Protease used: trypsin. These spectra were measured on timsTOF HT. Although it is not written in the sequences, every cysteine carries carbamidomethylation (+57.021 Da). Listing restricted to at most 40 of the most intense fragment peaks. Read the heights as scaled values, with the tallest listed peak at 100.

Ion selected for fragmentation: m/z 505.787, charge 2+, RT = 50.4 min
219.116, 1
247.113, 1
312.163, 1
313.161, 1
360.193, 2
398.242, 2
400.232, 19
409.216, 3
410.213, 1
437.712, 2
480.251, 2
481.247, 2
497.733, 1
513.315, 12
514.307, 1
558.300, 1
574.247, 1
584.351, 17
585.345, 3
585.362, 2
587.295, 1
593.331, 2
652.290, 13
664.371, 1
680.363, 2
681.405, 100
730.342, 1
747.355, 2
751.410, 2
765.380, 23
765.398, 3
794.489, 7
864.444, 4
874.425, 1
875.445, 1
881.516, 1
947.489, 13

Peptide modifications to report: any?
No.

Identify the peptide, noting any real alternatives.
1) ESLPALPQR | confident

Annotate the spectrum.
{"681.405": "y6", "400.232": "y3", "584.351": "y5", "513.315": "y4", "794.489": "y7", "593.331": "b6-H2O", "881.516": "y8"}

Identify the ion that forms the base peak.
Assignment for m/z 681.405: y6, i.e. the last 6 residues (PALPQR), charge 1+.

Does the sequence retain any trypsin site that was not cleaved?
No missed sites.

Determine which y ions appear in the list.
y3, y4, y5, y6, y7 and y8.